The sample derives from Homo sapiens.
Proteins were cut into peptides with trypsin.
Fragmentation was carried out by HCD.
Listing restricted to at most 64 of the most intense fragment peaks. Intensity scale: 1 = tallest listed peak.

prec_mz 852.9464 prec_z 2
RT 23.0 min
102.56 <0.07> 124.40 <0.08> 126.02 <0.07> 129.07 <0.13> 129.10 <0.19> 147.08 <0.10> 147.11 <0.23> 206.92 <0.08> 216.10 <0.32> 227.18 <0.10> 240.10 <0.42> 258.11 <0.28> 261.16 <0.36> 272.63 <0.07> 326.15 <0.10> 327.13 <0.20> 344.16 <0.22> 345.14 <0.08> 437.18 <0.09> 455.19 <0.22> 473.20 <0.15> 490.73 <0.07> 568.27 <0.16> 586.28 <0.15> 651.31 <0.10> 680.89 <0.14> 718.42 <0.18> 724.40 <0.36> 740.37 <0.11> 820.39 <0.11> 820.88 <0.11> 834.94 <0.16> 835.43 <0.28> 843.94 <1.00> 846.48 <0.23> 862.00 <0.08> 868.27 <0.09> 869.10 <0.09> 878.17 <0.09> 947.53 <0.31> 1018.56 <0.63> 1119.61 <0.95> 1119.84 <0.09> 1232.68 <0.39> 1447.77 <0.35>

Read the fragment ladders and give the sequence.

Precursor record: m/z 852.9464 | charge 2+ | neutral mass 1703.878 Da.

y series, C-terminal residue first, counted from water plus a proton (19.018):
y1 147.11: +128.09 = K
y2 261.16: +114.05 = N
y? 718.42: +457.26 = a stretch of undetermined residues
y? 846.48: +128.06 = Q
y? 947.53: +101.05 = T
y? 1018.56: +71.03 = A
y? 1119.61: +101.05 = T
Remaining mass between the last y ion and MH+: 585.28 = a stretch of undetermined residues

Starting from a proton (1.007), the b series reads from the N-terminus:
b2 258.11: +257.10 = possibly A + W, or C(+57.02) + P, or E + Q (order not shown)
b3 345.14: +87.03 = S
b4 473.20: +128.06 = Q
b5 586.28: +113.08 = L/I

Result: {257.10}SQLTATQ{457.26}NK, incomplete where a mass is shown. Read L as L or I.

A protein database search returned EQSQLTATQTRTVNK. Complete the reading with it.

- EQ: calculated 257.101, observed 257.10
- TRTV: calculated 457.265, observed 457.26
Peptide mass: 1703.880 Da (calculated).

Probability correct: 0.99
Peaks accounted for: 129.10 (y1-H2O), 147.11 (y1), 216.10 (internal QS), 240.10 (b2-H2O), 258.11 (b2), 261.16 (y2), 326.15 (internal QSQ-H2O), 327.13 (b3-H2O), 344.16 (internal QSQ), 345.14 (b3), 455.19 (b4-H2O), 473.20 (b4), 568.27 (b5-H2O), 586.28 (b5), 680.89 (y12^2), 718.42 (y6), 724.40 (y13^2), 843.94 (prec-H2O^2), 846.48 (y7), 947.53 (y8), 1018.56 (y9), 1119.61 (y10)